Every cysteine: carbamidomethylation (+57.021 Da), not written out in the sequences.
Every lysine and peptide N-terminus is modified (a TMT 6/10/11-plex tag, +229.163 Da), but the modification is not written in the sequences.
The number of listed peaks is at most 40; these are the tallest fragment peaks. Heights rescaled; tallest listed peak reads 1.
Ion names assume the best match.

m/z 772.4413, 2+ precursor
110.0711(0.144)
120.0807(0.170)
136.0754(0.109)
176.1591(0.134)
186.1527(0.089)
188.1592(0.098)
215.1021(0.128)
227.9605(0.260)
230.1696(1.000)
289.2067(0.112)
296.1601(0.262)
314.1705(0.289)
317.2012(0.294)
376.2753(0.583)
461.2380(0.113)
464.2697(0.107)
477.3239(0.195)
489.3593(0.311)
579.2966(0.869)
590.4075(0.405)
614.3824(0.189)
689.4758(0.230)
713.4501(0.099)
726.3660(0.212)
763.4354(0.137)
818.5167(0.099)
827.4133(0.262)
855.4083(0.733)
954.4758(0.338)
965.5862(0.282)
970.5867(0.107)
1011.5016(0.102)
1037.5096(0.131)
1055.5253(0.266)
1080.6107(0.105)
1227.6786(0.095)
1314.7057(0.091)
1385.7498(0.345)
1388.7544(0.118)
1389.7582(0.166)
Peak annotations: 376.28 -> y1+ +K, 489.36 -> y2+ +L, 590.41 -> y3+ +T, 689.48 -> y4+ +V, 818.52 -> y5+ +E, 965.59 -> y6+ +F, 1080.61 -> y7+ +D, 1227.68 -> y8+ +F, 317.20 -> b1+ +S, 464.27 -> b2+ +F, 579.30 -> b3+ +D, 726.37 -> b4+ +F, 855.41 -> b5+ +E, 954.48 -> b6+ +V, 1055.53 -> b7+ +T, 1037.51 -> b7-H2O+, 289.21 -> a1+, 827.41 -> a5+, 763.44 -> parent-H2O++, 120.08 -> immonium F, 230.17 -> intact tag
Putative peptide: SFDFEVTLK (confidence 99%)
Modifications: only the fixed ones
Calculated mass: 1542.8699 Da
Precursor mass error: -1.2 ppm
Share of listed intensity explained: 69%
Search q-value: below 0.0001
Protein's organism: Drosophila melanogaster
Order taken from the database: none

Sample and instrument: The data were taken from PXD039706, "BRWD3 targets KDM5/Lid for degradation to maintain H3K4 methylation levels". organism=Drosophila melanogaster. Sample conditions: material: embryos; time: 18-24 h after egg laying; extract: anti-HA immunoprecipitation; mixed conditions: BRWD3-HA IP and Oregon-R control IP, 3 replicates each. Enzyme: trypsin. These are HCD spectra acquired on Orbitrap Fusion.